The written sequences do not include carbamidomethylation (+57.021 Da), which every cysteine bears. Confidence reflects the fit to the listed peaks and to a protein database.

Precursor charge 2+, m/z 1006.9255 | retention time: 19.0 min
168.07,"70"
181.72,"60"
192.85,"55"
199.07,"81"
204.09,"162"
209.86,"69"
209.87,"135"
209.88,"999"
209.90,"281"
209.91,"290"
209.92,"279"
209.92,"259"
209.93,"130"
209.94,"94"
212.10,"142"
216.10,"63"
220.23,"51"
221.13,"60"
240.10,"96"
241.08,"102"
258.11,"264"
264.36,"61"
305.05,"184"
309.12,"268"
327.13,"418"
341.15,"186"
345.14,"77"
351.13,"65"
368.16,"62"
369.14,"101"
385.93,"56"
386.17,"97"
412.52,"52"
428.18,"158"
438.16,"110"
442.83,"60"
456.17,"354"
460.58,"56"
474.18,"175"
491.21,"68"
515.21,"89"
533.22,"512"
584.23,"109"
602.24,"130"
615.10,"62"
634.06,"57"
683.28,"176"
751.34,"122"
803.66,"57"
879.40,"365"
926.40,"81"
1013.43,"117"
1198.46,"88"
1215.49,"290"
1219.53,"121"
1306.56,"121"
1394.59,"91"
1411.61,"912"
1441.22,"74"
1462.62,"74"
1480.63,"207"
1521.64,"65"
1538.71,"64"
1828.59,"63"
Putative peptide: ESQEQPVSDSHQQPNESS - 90%
Calculated monoisotopic mass: 2011.8355 Da | Precursor mass error: +0.5 ppm | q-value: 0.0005 | Protein: SPARC-like protein 1 (Sparcl1, P70663) | Protein's organism: Mus musculus | Specificity: one end was not made by the enzyme
Annotated peaks:
- b2-H2O, 199.07
- b3-H2O, 327.13
- int(PNE), 341.15
- b3, 345.14
- int(QEQ-H2O), 368.16
- int(QEQ), 386.17
- int(PNES), 428.18
- b4-H2O, 456.17
- b4, 474.18
- y5-H2O, 515.21
- y5, 533.22
- b5-H2O, 584.23
- b5, 602.24
- y8, 926.40
- y9, 1013.43
- y11-NH3, 1198.46
- y11, 1215.49
- y13-NH3, 1394.59
- y13, 1411.61
- b13-H2O, 1462.62
- b13, 1480.63
- y14-H2O, 1521.64

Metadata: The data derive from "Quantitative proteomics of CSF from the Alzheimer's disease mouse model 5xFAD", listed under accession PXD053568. The sample analysed here came from Mus musculus. Recorded for this sample: material: cerebrospinal fluid. The protein sample was treated with trypsin for digestion. Tandem mass spectra were obtained on Q Exactive HF by means of HCD fragmentation.